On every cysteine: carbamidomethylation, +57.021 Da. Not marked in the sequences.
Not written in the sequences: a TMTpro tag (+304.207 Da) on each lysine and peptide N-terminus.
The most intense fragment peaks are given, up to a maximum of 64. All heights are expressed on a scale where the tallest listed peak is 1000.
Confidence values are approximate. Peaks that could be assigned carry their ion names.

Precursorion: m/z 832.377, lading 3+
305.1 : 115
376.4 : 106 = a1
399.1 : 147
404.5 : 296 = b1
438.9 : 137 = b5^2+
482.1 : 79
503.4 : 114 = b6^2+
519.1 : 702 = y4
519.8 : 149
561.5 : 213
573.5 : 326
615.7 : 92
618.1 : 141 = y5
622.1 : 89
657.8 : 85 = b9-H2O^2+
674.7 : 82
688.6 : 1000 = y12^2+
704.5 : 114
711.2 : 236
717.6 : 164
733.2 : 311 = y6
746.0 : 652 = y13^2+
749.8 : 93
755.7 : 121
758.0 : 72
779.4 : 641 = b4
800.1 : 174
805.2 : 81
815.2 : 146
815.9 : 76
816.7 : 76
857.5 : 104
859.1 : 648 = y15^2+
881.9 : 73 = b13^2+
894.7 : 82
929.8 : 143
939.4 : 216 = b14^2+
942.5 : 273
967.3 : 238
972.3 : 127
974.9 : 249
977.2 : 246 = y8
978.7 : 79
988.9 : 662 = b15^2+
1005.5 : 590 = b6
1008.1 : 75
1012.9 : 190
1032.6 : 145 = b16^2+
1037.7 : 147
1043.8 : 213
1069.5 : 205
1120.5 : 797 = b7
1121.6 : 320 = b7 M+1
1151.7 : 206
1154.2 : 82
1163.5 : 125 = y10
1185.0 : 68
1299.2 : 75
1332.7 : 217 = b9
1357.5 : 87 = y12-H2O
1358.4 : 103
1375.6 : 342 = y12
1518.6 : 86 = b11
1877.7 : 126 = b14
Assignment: VFNNPEDPDGEDEDVSQER, confident, 99%
Monoisotopic mass: 2494.1057 Da | Protein match: ABC-type organic anion transporter ABCA8A (Abca8a, Q8K442)

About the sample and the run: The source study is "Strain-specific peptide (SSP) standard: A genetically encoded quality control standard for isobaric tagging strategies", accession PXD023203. Taxonomy: Mus musculus. Experimental condition: material: liver; mixed channels: liver from 8 mouse strains (129S1/SvImJ, A/J, C57BL/6J, CAST/EiJ, NOD/ShiLtJ, NZO/HlLtJ, PWK/PhJ, WSB/EiJ). Digestion was done with trypsin. Acquisition details: instrument Orbitrap Eclipse, fragmentation CID. Fragments were measured at unit resolution, so match them within 0.5 m/z.